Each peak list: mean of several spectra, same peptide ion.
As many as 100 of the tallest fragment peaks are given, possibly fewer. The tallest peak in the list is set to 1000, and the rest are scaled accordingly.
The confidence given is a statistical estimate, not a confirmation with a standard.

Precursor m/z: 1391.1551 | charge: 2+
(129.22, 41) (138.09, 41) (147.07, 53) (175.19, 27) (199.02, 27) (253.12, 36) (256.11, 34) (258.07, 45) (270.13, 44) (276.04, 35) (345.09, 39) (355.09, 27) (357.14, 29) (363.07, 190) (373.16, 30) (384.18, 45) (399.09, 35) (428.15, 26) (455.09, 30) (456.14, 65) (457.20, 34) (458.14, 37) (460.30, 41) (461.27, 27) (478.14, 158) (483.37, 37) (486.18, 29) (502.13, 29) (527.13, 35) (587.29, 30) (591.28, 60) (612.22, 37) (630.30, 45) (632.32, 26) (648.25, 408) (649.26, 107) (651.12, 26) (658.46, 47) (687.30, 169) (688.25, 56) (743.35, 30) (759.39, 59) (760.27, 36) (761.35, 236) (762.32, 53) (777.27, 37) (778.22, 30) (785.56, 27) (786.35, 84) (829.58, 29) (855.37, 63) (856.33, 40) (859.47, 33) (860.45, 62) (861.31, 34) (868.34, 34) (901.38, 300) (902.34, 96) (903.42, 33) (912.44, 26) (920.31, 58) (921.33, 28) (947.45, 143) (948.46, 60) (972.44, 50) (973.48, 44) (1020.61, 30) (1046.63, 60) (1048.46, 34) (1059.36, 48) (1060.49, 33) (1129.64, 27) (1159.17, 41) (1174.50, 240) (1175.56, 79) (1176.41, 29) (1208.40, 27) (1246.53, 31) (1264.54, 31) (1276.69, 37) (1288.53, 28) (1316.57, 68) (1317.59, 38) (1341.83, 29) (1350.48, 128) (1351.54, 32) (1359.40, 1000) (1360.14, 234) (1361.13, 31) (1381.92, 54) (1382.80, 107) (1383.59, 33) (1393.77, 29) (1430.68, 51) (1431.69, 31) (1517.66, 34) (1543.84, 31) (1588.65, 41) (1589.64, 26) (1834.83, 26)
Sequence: LRGEAMQDASDAANSAM(+15.99)VSVIGLDSEK 99%
Mods: oxidation on M17
Formula: C112H189N33O45S2
Matched intensity: 46%
Cleavages seen: 21 of 26
Residues the ladder does not order: L1-R2, G3-E4, A5-Q7
Identified fragments:
147.07	y1
253.12	b2-NH3
258.07	y2-H2O
270.13	b2
276.04	y2
345.09	y3-H2O
363.07	y3
428.15	a4
456.14	b4
478.14	y4
591.28	y5
648.25	y6
649.26	y6 isotope
743.35	y7-H2O
761.35	y7
762.32	y7 isotope
786.35	b7
860.45	y8
861.31	y8 isotope
901.38	b8
902.34	b8 isotope
947.45	y9
948.46	y9 isotope
972.44	b9
1046.63	y10
1059.36	b10
1060.49	b10 isotope
1174.50	b11
1246.53	y12-H2O
1264.54	y12
1288.53	a13
1316.57	b13
1317.59	b13 isotope
1430.68	b14
1431.69	b14 isotope
1517.66	b15
1588.65	b16
1834.83	b18

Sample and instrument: The biological material was derived from Zea mays. Fragmentation type: HCD. Low-resolution MS/MS; allow 0.5 m/z on fragment masses.